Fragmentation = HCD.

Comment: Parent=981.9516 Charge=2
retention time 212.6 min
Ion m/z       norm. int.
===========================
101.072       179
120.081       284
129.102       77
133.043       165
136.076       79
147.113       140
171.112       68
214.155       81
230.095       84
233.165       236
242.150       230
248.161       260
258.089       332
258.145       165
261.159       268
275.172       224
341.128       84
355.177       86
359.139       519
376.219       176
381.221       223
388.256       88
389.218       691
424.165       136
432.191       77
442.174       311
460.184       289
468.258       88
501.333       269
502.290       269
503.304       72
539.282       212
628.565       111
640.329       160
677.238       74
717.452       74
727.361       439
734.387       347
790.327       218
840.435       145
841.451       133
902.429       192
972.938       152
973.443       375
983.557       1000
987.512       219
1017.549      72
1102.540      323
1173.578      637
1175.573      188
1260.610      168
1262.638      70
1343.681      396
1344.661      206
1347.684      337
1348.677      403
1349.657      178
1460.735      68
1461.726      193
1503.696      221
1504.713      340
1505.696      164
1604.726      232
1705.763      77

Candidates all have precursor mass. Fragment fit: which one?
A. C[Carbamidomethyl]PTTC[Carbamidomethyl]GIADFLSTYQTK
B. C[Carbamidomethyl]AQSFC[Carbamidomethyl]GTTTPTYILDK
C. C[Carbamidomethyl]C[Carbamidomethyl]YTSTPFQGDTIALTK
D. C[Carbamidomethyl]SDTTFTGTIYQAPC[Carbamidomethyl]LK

A

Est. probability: 99%
Explained peaks: 101.072 -> Imm-Q | 120.081 -> Imm-F | 129.102 -> y1-H2O | 133.043 -> a1 | 136.076 -> Imm-Y | 147.113 -> y1 | 171.112 -> internal-GI | 230.095 -> a2 | 233.165 -> internal-FL-CO | 242.150 -> internal-GIA | 248.161 -> y2 | 258.089 -> b2 | 261.159 -> internal-FL | 341.128 -> b3-H2O | 359.139 -> b3 | 376.219 -> y3 | 432.191 -> a4 | 442.174 -> b4-H2O | 460.184 -> b4 | 539.282 -> y4 | 640.329 -> y5 | 677.238 -> b6 | 727.361 -> y6 | 790.327 -> b7 | 972.938 -> precursor-H2O(2+) | 973.443 -> precursor-NH3(2+) | 987.512 -> y8 | 1102.540 -> y9 | 1173.578 -> y10 | 1343.681 -> y12